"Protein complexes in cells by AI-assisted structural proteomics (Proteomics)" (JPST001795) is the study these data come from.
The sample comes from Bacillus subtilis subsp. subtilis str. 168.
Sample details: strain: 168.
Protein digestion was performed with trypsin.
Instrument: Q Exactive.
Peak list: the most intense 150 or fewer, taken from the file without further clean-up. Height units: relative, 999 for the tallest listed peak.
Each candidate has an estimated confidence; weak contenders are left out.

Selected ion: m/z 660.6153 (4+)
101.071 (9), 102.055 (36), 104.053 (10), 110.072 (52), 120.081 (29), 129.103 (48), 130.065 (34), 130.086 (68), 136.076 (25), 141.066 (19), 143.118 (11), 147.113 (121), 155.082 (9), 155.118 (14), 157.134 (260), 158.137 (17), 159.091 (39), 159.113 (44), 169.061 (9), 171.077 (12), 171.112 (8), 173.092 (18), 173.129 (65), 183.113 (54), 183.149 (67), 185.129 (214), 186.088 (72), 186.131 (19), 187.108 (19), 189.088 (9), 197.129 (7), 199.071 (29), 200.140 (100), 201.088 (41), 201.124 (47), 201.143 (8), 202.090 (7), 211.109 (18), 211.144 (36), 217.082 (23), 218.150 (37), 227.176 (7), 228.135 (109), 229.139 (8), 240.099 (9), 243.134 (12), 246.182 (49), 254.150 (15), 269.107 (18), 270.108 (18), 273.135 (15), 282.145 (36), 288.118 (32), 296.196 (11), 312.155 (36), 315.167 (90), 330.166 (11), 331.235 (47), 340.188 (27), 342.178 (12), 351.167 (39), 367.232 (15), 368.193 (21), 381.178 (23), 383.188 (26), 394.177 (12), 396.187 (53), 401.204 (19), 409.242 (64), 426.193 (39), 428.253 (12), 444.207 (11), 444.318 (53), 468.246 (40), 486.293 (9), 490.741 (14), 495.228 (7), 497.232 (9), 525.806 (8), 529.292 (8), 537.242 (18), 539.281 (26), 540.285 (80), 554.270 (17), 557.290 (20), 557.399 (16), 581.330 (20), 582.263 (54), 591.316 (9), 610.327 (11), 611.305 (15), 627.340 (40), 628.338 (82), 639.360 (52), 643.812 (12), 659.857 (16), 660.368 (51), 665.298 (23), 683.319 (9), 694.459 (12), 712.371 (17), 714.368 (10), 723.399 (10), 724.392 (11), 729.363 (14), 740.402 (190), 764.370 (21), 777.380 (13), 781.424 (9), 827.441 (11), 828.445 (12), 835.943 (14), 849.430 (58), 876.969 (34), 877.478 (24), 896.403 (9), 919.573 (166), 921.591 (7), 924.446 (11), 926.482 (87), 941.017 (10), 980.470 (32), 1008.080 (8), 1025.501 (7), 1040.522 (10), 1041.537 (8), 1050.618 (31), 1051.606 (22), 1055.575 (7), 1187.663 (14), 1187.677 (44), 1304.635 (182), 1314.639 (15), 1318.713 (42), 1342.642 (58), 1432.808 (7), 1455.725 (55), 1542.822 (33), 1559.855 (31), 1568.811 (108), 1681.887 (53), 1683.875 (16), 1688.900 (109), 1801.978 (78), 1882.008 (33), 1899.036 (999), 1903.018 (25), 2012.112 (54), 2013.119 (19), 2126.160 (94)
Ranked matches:
- LAESLNLPLEQIMHMPQHILLAK (99%)
PTMs: none | Formula: C119H199N31O32S2 | Mass error: -0.7 ppm | Explained intensity: 59% | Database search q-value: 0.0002 | Organism: Bacillus subtilis | Observed mass: 2638.432 Da
What each peak is: 101.07 imm. Q | 102.06 imm. E | 104.05 imm. M | 110.07 imm. H | 129.10 y1-18 | 130.09 y1-17 | 147.11 y1 | 157.13 a2 | 158.14 a2 iso1 | 173.09 int AE-28 | 183.15 int LP-28 | 185.13 b2 | 186.13 b2 iso1 | 189.09 int ES-28 | 199.07 int ES-18 | 200.14 y2-18 | 201.09 int AE | 201.12 y2-17 | 201.14 y2-18 iso1 | 202.09 int AE iso1 | 211.14 int LP | 217.08 int ES | 218.15 y2 | 227.18 int IL | 228.14 int LN | 229.14 int LN iso1 | 243.13 int LE | 269.11 int MH | 270.11 int AES-18 | 288.12 int AES | 312.16 int ESL-18 | 315.17 int SLN | 330.17 int ESL | 331.24 y3 | 340.19 int PLE | 383.19 b4-18 | 401.20 b4 | 428.25 int SLNL | 444.21 int ESLN | 444.32 y4 | 468.25 int PLEQ | 525.81 y9(2+) | 557.40 y5 | 581.33 int PLEQI | 611.31 b6-17 | 694.46 y6 | 712.37 int PLEQIM | 723.40 b7-18 | 724.39 b7-17 | 835.94 y14-18(2+) | 919.57 y8 | 941.02 y16-18(2+) | 1050.62 y9 | 1187.68 y10 | 1318.71 y11 | 1542.82 y13-17 | 1559.86 y13 | 1688.90 y14 | 1801.98 y15 | 1882.01 y16-17 | 1899.04 y16 | 2012.11 y17 | 2013.12 y17 iso1 | 2126.16 y18